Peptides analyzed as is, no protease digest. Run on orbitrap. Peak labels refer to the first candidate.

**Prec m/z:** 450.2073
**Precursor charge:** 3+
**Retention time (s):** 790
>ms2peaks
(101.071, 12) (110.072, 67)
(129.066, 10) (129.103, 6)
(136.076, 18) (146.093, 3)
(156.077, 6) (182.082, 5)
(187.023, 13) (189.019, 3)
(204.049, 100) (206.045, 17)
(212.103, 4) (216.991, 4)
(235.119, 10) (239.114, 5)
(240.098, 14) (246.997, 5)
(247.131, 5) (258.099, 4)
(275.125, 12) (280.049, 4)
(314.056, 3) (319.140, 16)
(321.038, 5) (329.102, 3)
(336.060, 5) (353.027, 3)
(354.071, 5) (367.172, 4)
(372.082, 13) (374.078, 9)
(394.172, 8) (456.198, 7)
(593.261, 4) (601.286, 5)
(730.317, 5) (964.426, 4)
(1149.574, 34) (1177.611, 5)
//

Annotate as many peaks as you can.
y1 +Y = 182.082; y2 +H = 319.140; y3 +H = 456.198; y4 +H = 593.261; y5 +H = 730.317; y7 +PH = 964.426; b2-H2O = 239.114; b2-NH3 = 240.098; b3-H2O = 367.172; b5-H2O = 601.286; a1 = 101.071; immonium H = 110.072; immonium Y = 136.076

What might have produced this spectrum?
QQQPHHHHHY - 99%

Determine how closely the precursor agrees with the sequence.
By calculation the m/z is 450.2063, which means an error of +2.3 ppm.

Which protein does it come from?
FMR1-interacting protein NUFIP2 (NUFIP2, Q7Z417), residues 27 to 36.